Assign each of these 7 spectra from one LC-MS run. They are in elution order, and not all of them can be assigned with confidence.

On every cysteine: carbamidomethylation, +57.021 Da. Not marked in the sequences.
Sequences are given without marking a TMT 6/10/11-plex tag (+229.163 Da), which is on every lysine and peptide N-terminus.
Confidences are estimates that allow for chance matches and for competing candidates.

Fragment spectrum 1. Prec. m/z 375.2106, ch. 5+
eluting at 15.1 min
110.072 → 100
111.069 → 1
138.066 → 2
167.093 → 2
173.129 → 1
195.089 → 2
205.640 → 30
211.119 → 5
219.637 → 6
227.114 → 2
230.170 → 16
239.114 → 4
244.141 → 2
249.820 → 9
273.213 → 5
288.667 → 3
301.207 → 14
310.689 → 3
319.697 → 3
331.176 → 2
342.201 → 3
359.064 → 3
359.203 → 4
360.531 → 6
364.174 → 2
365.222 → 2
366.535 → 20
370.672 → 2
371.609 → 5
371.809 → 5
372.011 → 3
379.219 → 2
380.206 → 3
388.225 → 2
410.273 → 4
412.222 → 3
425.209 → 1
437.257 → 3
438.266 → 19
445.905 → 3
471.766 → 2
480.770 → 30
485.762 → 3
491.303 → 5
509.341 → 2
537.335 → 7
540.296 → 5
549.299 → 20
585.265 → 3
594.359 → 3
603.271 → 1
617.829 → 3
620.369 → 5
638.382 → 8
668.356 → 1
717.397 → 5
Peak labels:
| m/z | ion |
|---|---|
| 491.30 | y2 +DK |
| 717.40 | y4 +PE |
| 359.20 | y4++ |
| 437.26 | y5++ +R |
| 480.77 | y6++ +S |
| 549.30 | y7++ +H |
| 366.54 | y7+++ |
| 617.83 | y8++ +H |
| 412.22 | y8+++ |
| 668.36 | y9++ +T |
| 445.91 | y9+++ |
| 301.21 | b1 +A |
| 438.27 | b2 +H |
| 219.64 | b2++ |
| 537.34 | b3 +V |
| 638.38 | b4 +T |
| 319.70 | b4++ |
| 388.23 | b5++ +H |
| 471.77 | y6-H2O++ |
| 540.30 | y7-H2O++ |
| 620.37 | b4-H2O |
| 310.69 | b4-H2O++ |
| 379.22 | b5-H2O++ |
| 273.21 | a1 |
| 410.27 | a2 |
| 509.34 | a3 |
| 371.61 | p-H2O^5 |
| 371.81 | p-NH3^5 |
| 211.12 | internal TH-CO |
| 239.11 | internal TH |
| 244.14 | internal SR |
| 110.07 | immonium H |
| 230.17 | intact tag |
| 372.01 | p-NH3^5 M+1 |
Leading candidate: AHVTHHSRPEDK (prob. 99%)

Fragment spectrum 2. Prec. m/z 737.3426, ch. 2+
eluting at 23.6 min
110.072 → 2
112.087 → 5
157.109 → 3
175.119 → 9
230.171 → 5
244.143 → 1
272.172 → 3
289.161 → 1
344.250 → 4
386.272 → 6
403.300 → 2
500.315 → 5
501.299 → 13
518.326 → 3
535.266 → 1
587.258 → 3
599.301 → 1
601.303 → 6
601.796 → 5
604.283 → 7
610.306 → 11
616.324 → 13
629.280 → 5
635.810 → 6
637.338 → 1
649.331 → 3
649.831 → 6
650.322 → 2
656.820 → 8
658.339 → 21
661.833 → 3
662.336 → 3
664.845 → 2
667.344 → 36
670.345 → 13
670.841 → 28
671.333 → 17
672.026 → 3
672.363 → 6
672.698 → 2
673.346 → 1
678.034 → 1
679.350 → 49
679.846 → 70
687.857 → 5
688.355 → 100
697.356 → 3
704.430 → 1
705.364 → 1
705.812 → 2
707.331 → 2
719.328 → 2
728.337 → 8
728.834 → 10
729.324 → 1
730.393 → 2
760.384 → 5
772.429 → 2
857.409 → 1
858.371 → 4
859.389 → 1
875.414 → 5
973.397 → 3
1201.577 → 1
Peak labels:
| m/z | ion |
|---|---|
| 175.12 | y1 +R |
| 535.27 | y4 +WSS |
| 858.37 | y6 +RS[Phospho] |
| 973.40 | y7 +D |
| 386.27 | b1 +R |
| 501.30 | b2 +D |
| 616.32 | b3 +D |
| 772.43 | b4 +R |
| 157.11 | y1-H2O |
| 244.14 | y2-H2O |
| 604.28 | y5-H3PO4 |
| 760.38 | y6-H3PO4 |
| 875.41 | y7-H3PO4 |
| 599.30 | b3-NH3 |
| 1201.58 | b8-H3PO4 |
| 601.30 | b8-H3PO4++ |
| 688.36 | p-H3PO4++ |
| 728.34 | p-H2O++ |
| 728.83 | p-NH3++ |
| 112.09 | immonium R-NH3 |
| 230.17 | intact tag |
Leading candidate: RDDRS[Phospho]WSSR (prob. 60%) / RDDRSWSS[Phospho]R (prob. 35%) / RDDRSWS[Phospho]SR (prob. 5%)

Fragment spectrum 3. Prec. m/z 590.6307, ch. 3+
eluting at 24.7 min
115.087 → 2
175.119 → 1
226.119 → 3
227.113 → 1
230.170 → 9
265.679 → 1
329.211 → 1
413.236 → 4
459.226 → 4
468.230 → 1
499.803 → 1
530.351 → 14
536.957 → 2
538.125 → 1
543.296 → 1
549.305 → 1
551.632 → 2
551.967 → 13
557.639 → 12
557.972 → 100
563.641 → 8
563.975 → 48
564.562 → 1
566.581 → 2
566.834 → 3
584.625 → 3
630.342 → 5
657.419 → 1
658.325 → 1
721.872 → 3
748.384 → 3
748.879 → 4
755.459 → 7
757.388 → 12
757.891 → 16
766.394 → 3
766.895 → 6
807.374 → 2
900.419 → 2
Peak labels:
| m/z | ion |
|---|---|
| 530.35 | y3 +PGK |
| 265.68 | y3++ |
| 755.46 | y5 +PQ |
| 499.80 | y7++ +SR |
| 630.34 | y9++ +TC |
| 413.24 | b3-H3PO4 |
| 459.23 | b7-H3PO4++ |
| 557.97 | p-H3PO4+++ |
| 584.63 | p-H2O+++ |
| 226.12 | internal PQ |
| 230.17 | intact tag |
Leading candidate: GGS[Phospho]TCSRPQPGK (prob. 90%)

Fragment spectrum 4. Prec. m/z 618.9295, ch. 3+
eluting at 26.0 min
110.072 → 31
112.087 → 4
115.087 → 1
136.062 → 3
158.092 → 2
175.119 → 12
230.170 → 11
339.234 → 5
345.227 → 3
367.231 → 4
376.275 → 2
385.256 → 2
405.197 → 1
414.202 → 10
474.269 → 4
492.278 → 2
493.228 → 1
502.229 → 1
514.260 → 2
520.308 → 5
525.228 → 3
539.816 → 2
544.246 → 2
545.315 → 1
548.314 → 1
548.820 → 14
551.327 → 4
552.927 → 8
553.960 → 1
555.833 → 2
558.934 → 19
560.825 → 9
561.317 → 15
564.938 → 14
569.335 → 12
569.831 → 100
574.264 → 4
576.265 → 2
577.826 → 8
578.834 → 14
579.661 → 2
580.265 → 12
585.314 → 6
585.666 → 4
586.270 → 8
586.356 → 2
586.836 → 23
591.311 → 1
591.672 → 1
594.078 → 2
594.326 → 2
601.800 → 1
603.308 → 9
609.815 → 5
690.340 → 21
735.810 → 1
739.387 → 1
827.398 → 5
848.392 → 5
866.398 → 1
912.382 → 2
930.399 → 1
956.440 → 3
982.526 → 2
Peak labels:
| m/z | ion |
|---|---|
| 175.12 | y1 +R |
| 345.23 | y3 +GL |
| 474.27 | y4 +E |
| 603.31 | y5 +E |
| 690.34 | y6 +S |
| 827.40 | y7 +H |
| 414.20 | y7++ |
| 956.44 | y8 +E |
| 544.25 | y9++ +M |
| 367.23 | b1 +H |
| 514.26 | b2 +M[Oxidation] |
| 158.09 | y1-NH3 |
| 405.20 | y7-H2O++ |
| 930.40 | b6-H3PO4 |
| 339.23 | a1 |
| 586.27 | p-H3PO4+++ |
| 110.07 | immonium H |
| 112.09 | immonium R-NH3 |
| 230.17 | intact tag |
Leading candidate: HM[Oxidation]SS[Phospho]MEHSEEGLR (prob. 50%) / HM[Oxidation]S[Phospho]SMEHSEEGLR (prob. 45%)

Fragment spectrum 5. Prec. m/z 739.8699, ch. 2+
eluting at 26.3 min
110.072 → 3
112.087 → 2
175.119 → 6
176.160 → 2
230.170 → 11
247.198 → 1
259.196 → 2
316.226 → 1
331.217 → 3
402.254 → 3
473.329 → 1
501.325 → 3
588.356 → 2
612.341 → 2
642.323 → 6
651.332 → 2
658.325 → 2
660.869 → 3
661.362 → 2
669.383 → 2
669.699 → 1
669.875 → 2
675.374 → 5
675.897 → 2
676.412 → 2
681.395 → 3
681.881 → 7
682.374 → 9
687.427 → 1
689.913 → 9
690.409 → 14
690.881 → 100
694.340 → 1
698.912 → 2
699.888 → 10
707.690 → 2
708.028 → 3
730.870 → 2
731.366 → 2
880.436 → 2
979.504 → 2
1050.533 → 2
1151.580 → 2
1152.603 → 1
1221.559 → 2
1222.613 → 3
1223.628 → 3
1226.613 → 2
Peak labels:
| m/z | ion |
|---|---|
| 175.12 | y1 +R |
| 331.22 | b1 +T |
| 402.25 | b2 +A |
| 501.33 | b3 +V |
| 588.36 | b4 +S |
| 687.43 | b5 +V |
| 694.34 | y7-H3PO4 |
| 880.44 | y9-H3PO4 |
| 979.50 | y10-H3PO4 |
| 1050.53 | y11-H3PO4 |
| 473.33 | a3 |
| 690.88 | p-H3PO4++ |
| 730.87 | p-H2O++ |
| 731.37 | p-NH3++ |
| 110.07 | immonium H |
| 112.09 | immonium R-NH3 |
| 230.17 | intact tag |
Leading candidate: TAVSVAQGGHS[Phospho]R (prob. 99%)

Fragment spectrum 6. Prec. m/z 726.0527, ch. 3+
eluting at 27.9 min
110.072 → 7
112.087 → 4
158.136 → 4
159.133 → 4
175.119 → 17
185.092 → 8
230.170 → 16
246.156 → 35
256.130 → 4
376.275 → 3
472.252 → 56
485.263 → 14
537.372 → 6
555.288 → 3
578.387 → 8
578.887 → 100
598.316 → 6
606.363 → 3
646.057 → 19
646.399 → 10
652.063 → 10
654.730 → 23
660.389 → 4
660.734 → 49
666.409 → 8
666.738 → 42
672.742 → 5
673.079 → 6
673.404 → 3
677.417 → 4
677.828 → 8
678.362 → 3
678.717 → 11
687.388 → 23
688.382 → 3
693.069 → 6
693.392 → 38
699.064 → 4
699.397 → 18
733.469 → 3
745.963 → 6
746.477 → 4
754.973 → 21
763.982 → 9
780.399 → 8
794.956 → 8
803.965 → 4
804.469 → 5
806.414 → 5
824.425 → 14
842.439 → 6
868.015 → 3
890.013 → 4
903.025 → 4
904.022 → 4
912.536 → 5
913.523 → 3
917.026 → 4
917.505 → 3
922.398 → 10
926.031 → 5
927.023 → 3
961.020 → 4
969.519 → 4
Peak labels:
| m/z | ion |
|---|---|
| 175.12 | y1 +R |
| 246.16 | y2 +A |
| 472.25 | y4 +PE |
| 922.40 | y8 |
| 537.37 | b3++ +KEK |
| 555.29 | y5-H3PO4 |
| 824.43 | y8-H3PO4 |
| 578.89 | b4-H3PO4++ |
| 803.97 | b8-H3PO4++ |
| 693.39 | p-H3PO4+++ |
| 112.09 | immonium R-NH3 |
| 230.17 | intact tag |
| 804.47 | b8-H3PO4++ M+1 |
Leading candidate: KEKT[Phospho]PATT[Phospho]PEAR (prob. 95%)

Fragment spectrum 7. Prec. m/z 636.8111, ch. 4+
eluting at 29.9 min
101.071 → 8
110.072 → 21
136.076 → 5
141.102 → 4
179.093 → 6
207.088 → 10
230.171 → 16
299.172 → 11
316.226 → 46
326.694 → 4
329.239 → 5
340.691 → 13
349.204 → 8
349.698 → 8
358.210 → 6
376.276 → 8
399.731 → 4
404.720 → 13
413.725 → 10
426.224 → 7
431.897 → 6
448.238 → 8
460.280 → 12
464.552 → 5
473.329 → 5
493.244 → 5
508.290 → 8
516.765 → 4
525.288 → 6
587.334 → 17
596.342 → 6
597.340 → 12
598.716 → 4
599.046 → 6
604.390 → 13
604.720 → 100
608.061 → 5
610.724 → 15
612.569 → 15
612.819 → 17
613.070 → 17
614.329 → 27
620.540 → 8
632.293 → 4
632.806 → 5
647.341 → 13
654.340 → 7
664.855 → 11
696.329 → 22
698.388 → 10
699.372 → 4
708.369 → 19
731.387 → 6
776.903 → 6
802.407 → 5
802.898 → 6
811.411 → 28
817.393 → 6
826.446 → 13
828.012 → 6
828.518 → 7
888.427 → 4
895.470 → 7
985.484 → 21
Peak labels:
| m/z | ion |
|---|---|
| 426.22 | y3 +HNR |
| 525.29 | y4 +V |
| 654.34 | y5 +E |
| 817.39 | y6 +Y |
| 888.43 | y7 +A |
| 985.48 | y8 +P |
| 493.24 | y8++ |
| 632.29 | b8++ |
| 696.33 | b9++ +Q |
| 464.55 | b9+++ |
| 632.81 | y11-NH3++ |
| 647.34 | b9-H3PO4++ |
| 731.39 | b11-H3PO4++ |
| 101.07 | immonium Q |
| 110.07 | immonium H |
| 136.08 | immonium Y |
| 230.17 | intact tag |
Leading candidate: T[Phospho]STLRHEEQPAPAYEVHNR (prob. 40%) / TS[Phospho]TLRHEEQPAPAYEVHNR (prob. 40%) / TST[Phospho]LRHEEQPAPAYEVHNR (prob. 10%)

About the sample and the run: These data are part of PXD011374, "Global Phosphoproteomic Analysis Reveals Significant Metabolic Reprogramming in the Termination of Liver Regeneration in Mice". The biological material was derived from Mus musculus. Liver lysed in 8 M urea, reduced, alkylated and trypsin-digested. Peptides TMT-labelled and pooled, fractionated by high-pH reverse-phase HPLC into 12 fractions, IMAC phosphopeptide enrichment, then LC-MS/MS on a Q Exactive Plus. Experimental condition: material: liver; extract: phosphopeptides (IMAC enrichment). Proteins were subjected to digestion with trypsin. Which instrument and fragmentation? Q Exactive Plus and HCD.